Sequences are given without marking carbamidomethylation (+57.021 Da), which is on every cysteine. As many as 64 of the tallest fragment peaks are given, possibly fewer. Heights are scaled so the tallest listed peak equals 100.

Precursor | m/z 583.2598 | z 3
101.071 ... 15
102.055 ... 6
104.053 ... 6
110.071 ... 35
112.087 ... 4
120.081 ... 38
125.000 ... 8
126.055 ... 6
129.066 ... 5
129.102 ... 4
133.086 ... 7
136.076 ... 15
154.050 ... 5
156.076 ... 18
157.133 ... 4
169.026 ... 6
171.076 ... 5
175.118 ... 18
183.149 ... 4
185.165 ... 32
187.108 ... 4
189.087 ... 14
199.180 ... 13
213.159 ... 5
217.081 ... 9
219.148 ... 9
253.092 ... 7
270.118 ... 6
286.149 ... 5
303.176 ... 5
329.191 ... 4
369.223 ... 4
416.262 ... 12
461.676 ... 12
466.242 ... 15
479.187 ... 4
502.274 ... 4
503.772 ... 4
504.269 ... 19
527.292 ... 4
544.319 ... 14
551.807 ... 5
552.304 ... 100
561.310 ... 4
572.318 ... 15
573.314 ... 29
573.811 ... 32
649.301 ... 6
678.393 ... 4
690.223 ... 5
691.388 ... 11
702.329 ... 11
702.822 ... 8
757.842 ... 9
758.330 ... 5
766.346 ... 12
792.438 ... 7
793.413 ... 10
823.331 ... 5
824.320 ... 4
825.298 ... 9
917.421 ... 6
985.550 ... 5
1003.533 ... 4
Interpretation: SEQNNTEMTFQIQR and a sodium ion in place of a proton (+21.982 Da), position not fixed by the fragments
Estimated probability: 0.90
Measured neutral mass: 1746.758 Da
Ion assignments: y1 175.118, y2 303.176, y3 416.262, y4 544.319, y5 691.388, y6 792.438, y12(2+) 766.346, b2 217.081, b7 825.298, y2-NH3 286.149, y4-NH3 527.292, y12-NH3(2+) 757.842, a2 189.087, Q immonium 101.071, E immonium 102.055, M immonium 104.053, R-NH3 immonium 112.087, F immonium 120.081

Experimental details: Proteins were subjected to digestion with trypsin. Fragmentation was carried out by HCD, with Q Exactive HF as the instrument.